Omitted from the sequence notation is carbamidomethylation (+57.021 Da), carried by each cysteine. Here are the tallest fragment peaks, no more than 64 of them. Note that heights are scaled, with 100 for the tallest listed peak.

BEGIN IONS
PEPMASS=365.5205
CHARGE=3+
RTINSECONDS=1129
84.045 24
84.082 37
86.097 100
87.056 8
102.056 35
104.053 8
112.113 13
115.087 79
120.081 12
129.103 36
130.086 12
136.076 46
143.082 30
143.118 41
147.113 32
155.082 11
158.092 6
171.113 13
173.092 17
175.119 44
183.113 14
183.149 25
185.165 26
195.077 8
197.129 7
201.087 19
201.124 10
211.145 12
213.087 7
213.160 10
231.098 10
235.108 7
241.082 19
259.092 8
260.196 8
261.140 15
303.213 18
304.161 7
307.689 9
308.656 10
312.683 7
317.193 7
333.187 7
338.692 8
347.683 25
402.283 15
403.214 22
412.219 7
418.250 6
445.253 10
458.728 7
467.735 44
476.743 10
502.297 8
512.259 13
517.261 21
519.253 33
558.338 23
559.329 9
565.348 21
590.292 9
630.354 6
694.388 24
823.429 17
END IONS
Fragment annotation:
175.12,y1
303.21,y2
402.28,y3
565.35,y4
694.39,y5
823.43,y6
412.22,y6++
476.74,y7++
512.26,y8++
143.08,b2
158.09,y1-NH3
338.69,y5-H2O++
403.21,y6-H2O++
467.74,y7-H2O++
115.09,a2
84.05,imm. E-H2O
84.08,imm. K-NH3
102.06,imm. E
136.08,imm. Y
Likeliest peptide: AAQ[Deamidated]EEYVKR, near certain, 99%
Mods: deamidation on Q3
Molecular formula: C47H75N13O17
Calculated mass: 1093.5404 Da
Bond coverage: 8 of 8
From protein: Fructose-bisphosphate aldolase A (ALDOA, P04075)
Position in protein: 323-331
Neutral mass: 1093.540 Da
Residues whose order the peaks leave open: none

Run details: The material is from Homo sapiens. Sample details: material: erythroid cells differentiated from umbilical cord blood; fraction: SCX fraction 3; method: label-free, Q Exactive. The peptides result from digestion with trypsin. Fragmented by HCD.